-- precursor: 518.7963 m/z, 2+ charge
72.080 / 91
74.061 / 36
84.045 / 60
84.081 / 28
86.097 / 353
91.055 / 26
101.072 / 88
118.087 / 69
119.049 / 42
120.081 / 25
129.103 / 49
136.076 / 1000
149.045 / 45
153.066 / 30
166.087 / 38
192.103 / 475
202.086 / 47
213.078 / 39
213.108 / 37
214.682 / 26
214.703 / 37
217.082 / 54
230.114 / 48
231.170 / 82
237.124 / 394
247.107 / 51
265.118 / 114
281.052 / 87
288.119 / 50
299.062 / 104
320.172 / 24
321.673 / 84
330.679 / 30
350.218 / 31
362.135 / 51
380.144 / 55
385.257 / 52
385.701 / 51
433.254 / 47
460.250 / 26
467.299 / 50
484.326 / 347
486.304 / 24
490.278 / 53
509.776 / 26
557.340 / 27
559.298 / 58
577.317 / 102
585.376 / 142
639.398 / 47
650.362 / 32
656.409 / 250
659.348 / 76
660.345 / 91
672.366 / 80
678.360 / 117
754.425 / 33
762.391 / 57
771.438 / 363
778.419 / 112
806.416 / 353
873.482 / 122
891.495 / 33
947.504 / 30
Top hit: RYLGSTQLV (0.99)
Molecular formula: C46H77N13O14
Matched intensity: 42%
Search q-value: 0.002
Residues the ladder does not order: R1-Y2
Fragment annotation:
immonium V: 72.080
immonium T: 74.061
immonium Q-17: 84.045
immonium L/I: 86.097
immonium Q: 101.072
y1: 118.087
immonium Y: 136.076
y2: 231.170
b2: 320.172
b6-18^2: 330.679
b3: 433.254
b8^2: 460.250
b4: 490.278
b5-18: 559.298
b5: 577.317
a6: 650.362
b6-18: 660.345
b6: 678.360
a7: 778.419
b7: 806.416

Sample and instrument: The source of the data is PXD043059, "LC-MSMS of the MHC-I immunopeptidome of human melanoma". Taxonomy: Homo sapiens. Recorded for this sample: extract: MHC class I immunoprecipitated peptides. No protease was added before measurement. Acquisition was done on orbitrap.